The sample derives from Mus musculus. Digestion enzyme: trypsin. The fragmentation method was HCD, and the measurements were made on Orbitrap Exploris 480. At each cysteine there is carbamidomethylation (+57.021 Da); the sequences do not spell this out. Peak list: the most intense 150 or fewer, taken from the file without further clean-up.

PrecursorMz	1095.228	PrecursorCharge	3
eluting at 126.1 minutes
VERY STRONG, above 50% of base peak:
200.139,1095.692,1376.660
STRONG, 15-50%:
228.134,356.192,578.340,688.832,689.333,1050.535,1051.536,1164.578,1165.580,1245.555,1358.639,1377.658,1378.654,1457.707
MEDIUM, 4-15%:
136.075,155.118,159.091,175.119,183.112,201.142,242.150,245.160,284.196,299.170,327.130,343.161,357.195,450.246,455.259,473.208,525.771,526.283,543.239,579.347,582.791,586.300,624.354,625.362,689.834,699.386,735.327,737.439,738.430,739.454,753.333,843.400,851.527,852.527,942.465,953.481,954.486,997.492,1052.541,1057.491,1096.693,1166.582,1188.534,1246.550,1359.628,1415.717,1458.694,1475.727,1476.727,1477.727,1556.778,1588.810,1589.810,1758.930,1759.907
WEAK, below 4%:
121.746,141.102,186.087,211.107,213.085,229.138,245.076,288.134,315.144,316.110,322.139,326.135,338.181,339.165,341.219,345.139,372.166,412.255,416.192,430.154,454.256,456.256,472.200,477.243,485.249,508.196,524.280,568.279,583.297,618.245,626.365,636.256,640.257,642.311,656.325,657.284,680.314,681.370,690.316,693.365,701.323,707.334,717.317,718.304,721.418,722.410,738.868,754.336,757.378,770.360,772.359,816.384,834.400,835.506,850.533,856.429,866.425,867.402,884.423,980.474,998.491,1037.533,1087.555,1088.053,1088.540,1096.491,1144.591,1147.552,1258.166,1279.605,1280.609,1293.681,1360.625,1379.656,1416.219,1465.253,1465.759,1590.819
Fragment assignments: y1 +R = 175.119 | y4 +GAF = 450.246 | y5 +K = 578.340 | y6 +D = 693.365 | y7 +Y = 856.429 | y8 +P = 953.481 | y8++ = 477.243 | y9 +P = 1050.535 | y9++ = 525.771 | y10 +N = 1164.578 | y10++ = 582.791 | y11 +D = 1279.605 | y12 +P = 1376.660 | y12++ = 688.832 | y13 +V = 1475.727 | y14 +I = 1588.810 | y19++ = 1087.555 | b2 +NI = 228.134 | b3 +Q = 356.192 | b4 +V = 455.259 | b7 +DEA = 770.360 | b9 +NL = 997.492 | y10-NH3 = 1147.552 | y12-H2O = 1358.639 | y12-NH3++ = 680.314 | y13-H2O = 1457.707 | b2-NH3 = 211.107 | b3-H2O = 338.181 | b3-NH3 = 339.165 | b7-NH3 = 753.333 | b9-NH3 = 980.474 | a2 = 200.139 | internal AN = 186.087 | internal PD = 213.085 | internal IQ = 242.150 | internal DE = 245.076 | internal GLI = 284.196 | internal TW = 288.134 | internal ANL = 299.170 | internal WQ = 315.144 | internal PDN = 327.130 | internal IQV = 341.219 | internal QVD = 343.161 | internal WQG = 372.166 | internal ANLL = 412.255 | internal TWQ = 416.192 | internal DEAN = 430.154 | internal QVDE = 472.200 | internal WQGL = 485.249 | Imm-Y = 136.075 | Imm-W = 159.091 | a2 13C = 201.142 | b2 13C = 229.138 | b3 13C = 357.195 | y5 13C = 579.347 | y10++ 13C = 583.297 | y12++ 13C = 689.333 | y12++ 13C2 = 689.834 | b7-NH3 13C = 754.336 | y8 13C = 954.486 | b9 13C = 998.491 | y9 13C = 1051.536 | y9 13C2 = 1052.541 | y19++ 13C = 1088.053 | y10 13C = 1165.580 | y10 13C2 = 1166.582 | y11 13C = 1280.609 | y12 13C = 1377.658 | y12 13C2 = 1378.654 | y12 13C3 = 1379.656 | y13 13C = 1476.727 | y13 13C2 = 1477.727 | y14 13C = 1589.810 | y14 13C2 = 1590.819
Top hit: NIQVDEANLLTWQGLIVPDNPPYDKGAFR
Estimated confidence: 99%
Calculated mass: 3282.6673 Da
Intensity explained: 62%
Bond coverage: 18 of 28
Protein: Ubiquitin-conjugating enzyme E2 L3 (Ube2l3, P68037)
Taxon: Mus musculus